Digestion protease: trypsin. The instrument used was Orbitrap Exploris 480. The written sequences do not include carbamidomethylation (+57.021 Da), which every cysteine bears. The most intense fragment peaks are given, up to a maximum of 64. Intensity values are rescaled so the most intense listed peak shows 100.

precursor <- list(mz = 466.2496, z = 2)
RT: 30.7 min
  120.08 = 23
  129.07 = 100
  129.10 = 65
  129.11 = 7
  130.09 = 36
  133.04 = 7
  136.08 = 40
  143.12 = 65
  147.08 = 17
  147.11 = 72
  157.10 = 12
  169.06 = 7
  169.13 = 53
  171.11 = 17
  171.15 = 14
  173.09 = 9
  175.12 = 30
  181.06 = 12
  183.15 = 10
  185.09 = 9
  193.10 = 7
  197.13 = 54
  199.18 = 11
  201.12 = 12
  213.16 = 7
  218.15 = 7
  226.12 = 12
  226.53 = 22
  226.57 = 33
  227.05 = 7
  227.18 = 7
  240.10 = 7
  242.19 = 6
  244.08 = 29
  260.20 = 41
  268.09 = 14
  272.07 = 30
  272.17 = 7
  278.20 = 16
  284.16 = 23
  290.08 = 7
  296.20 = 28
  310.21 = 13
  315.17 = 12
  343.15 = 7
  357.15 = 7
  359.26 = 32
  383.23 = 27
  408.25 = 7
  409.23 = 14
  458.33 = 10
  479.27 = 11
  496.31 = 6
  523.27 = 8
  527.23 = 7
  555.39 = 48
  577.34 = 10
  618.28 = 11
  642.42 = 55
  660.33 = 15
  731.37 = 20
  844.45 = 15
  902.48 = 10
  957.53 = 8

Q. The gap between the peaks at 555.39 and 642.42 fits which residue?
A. Taking the difference yields 87.03, in agreement with serine (S), residue mass 87.03.

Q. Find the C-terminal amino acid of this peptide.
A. K, that is, lysine.

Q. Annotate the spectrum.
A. y_1 +K at 147.11, y_2 +I at 260.20, y_3 +V at 359.26, y_4 +V at 458.33, y_5 +P at 555.39, y_5++ at 278.20, y_6 +S at 642.42, b_2 +EC at 290.08, y_1-H2O at 129.10, y_1-NH3 at 130.09, y_2-H2O at 242.19, b_2-H2O at 272.07, internal-SPV at 284.16, internal-PVV at 296.20, internal-SPVV at 383.23, imm. C(cam) at 133.04

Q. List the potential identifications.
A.
* ECSPVVIK (99%)

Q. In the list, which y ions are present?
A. y1, y2, y3, y4, y5 and y6.

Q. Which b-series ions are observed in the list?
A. b2.

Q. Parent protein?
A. histidine kinase (CBS1_09150, A0ABX5QTP2), residues 343 to 350.